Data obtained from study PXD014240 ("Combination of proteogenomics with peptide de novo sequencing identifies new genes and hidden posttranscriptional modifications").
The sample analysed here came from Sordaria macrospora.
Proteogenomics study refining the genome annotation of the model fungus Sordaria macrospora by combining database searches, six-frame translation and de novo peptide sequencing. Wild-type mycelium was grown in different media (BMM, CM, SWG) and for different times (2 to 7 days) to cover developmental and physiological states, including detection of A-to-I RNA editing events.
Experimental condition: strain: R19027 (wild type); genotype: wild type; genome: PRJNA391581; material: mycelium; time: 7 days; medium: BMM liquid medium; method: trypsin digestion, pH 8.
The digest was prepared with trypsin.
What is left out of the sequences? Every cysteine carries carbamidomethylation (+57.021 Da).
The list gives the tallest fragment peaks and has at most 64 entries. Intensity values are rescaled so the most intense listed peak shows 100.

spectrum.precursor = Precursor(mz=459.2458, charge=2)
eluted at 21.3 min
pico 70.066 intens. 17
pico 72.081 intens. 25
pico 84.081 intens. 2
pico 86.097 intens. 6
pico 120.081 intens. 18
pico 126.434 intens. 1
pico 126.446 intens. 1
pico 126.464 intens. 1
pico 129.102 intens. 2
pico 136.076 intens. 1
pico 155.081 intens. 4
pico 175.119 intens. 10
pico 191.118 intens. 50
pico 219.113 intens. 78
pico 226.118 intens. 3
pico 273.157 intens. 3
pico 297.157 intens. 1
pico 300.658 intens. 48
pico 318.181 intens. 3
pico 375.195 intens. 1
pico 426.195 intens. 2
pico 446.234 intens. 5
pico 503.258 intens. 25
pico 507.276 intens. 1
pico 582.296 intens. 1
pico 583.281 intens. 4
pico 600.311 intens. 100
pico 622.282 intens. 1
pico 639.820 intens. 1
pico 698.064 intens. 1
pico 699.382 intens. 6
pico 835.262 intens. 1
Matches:
- AFVPGAAER (almost certain, 99%)
Elemental formula: C41H64N12O12 | Calculated mass: 916.4767 Da | Mass error: +0.4 ppm | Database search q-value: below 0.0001 | From protein: tripeptidyl-peptidase II (SMACR_08129, A0A8S8ZGP7) | Position in protein: 248-256 | Taxon: Sordaria macrospora
Peaks accounted for: 70.066 [P immonium], 72.081 [V immonium], 120.081 [F immonium], 155.081 [int. PG], 175.119 [y1], 191.118 [a2], 219.113 [b2], 226.118 [int. PGA], 297.157 [int. PGAA], 300.658 [y6^2+], 318.181 [b3], 375.195 [y3], 426.195 [int. PGAAE], 446.234 [y4], 503.258 [y5], 582.296 [y6-18], 583.281 [y6-17], 600.311 [y6], 699.382 [y7]